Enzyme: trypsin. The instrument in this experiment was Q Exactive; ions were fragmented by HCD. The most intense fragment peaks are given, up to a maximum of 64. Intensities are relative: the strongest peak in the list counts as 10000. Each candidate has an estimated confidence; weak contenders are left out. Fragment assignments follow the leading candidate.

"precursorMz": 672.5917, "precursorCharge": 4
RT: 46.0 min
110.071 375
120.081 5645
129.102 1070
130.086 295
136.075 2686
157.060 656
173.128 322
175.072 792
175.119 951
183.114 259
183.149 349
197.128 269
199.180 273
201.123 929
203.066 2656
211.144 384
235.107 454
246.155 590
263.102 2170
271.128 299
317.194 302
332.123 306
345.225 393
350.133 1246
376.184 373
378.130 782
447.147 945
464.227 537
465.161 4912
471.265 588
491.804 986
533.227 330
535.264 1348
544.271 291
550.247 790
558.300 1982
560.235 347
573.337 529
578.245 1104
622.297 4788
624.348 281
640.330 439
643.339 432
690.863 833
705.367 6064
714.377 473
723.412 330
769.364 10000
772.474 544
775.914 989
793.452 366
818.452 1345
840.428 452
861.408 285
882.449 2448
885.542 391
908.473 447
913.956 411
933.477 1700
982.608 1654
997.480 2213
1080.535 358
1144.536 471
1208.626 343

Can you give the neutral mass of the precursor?
2686.338 Da, i.e. (m/z − 1.00728) × 4.

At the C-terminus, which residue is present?
That is arginine (R).

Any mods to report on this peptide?
Yes (oxidation on M8).

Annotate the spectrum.
175.119 y(1) +R; 246.155 y(2) +A; 345.225 y(3) +V; 793.452 y(7); 908.473 y(8) +D; 1208.626 y(11) +GDK; 640.330 y(12)^2 +A; 690.863 y(13)^2 +T; 775.914 y(15)^2 +GI; 840.428 y(16)^2 +E; 913.956 y(17)^2 +F; 544.271 b(5); 643.339 b(6) +V; 714.377 b(7) +A; 861.408 b(8) +M(+15.99); 120.081 b(2)-H2O^2

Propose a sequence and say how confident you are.
- KQGTEVAM(+15.99)FEGITAGDKDFSTLVAR, probability 0.99

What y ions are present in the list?
y1, y2, y3, y7, y8, y11, y12, y13, y15, y16 and y17.